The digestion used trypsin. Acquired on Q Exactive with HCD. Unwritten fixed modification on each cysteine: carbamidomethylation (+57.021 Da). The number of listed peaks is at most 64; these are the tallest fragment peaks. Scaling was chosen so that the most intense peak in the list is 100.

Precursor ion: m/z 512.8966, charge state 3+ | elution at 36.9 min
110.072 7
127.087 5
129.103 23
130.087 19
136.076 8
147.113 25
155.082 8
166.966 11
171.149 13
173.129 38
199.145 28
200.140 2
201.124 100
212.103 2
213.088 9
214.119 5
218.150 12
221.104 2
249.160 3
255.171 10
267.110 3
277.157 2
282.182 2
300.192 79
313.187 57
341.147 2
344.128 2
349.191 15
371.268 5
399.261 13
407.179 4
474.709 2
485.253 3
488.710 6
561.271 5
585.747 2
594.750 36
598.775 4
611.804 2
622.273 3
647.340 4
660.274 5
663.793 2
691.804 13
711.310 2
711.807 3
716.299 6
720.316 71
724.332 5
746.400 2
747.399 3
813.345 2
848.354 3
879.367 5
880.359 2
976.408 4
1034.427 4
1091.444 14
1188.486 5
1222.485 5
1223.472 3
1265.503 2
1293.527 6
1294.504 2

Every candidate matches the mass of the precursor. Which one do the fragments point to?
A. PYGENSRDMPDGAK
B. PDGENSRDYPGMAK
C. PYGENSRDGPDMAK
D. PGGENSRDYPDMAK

D
b and y ion matches: 4 for A, 9 for B, 10 for C and 18 for D.

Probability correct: 0.99
Fragment assignments:
y1 +K	147.11
y2 +A	218.15
y3 +M	349.19
y5 +PD	561.27
y6 +Y	724.33
y10^2+	598.78
y12^2+ +GE	691.80
y13^2+ +G	720.32
b2 +PG	155.08
b3 +G	212.10
b4 +E	341.15
b8	813.35
b8^2+	407.18
b9 +Y	976.41
b9^2+	488.71
b11 +PD	1188.49
b11^2+	594.75
b12^2+ +M	660.27
y1-18	129.10
y1-17	130.09
y2-18	200.14
y2-17	201.12
y13-18^2+	711.31
y13-17^2+	711.81
b11-18^2+	585.75
a2	127.09
int. PD	213.09
int. PDM	344.13
Imm-Y	136.08